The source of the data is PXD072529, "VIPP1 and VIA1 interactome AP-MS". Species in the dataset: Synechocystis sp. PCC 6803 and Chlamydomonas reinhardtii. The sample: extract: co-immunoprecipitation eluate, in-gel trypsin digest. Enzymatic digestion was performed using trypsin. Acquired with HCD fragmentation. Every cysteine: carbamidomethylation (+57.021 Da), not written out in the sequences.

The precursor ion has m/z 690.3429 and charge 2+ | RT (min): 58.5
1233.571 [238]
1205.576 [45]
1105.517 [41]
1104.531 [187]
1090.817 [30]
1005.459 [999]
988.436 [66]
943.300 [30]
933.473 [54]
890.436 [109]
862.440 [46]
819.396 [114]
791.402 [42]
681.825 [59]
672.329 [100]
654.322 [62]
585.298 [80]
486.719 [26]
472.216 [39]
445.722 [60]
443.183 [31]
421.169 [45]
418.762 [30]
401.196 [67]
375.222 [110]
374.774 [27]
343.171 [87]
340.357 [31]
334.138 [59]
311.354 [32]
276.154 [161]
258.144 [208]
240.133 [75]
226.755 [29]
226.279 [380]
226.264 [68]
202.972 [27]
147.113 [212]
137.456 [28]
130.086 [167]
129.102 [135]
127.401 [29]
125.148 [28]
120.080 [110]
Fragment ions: 147.113 y1+; 276.154 y2+; 375.222 y3+; 343.171 b3+; 472.216 b4+; 585.298 b5+; 672.329 b6+; 819.396 b7+; 890.436 b8+; 445.722 b8++; 1005.459 b9+; 1104.531 b10+; 1233.571 b11+; 129.102 y1-H2O+; 130.086 y1-NH3+; 258.144 y2-H2O+; 1205.576 y11-H2O+; 654.322 b6-H2O+; 401.196 b7-H2O++; 988.436 b9-NH3+; 791.402 a7+; 862.440 a8+; 681.825 precursor-NH3++; 334.138 int(FAD); 421.169 int(SFAD); 120.080 imm. F
What it could be:
- RADELSFADVEK, firm
Calculated monoisotopic mass: 1378.6729 Da
Mass error: -1.2 ppm
Share of listed intensity explained: 78%
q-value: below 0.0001
Organism: Chlamydomonas reinhardtii
Residues whose order the peaks leave open: R1-D3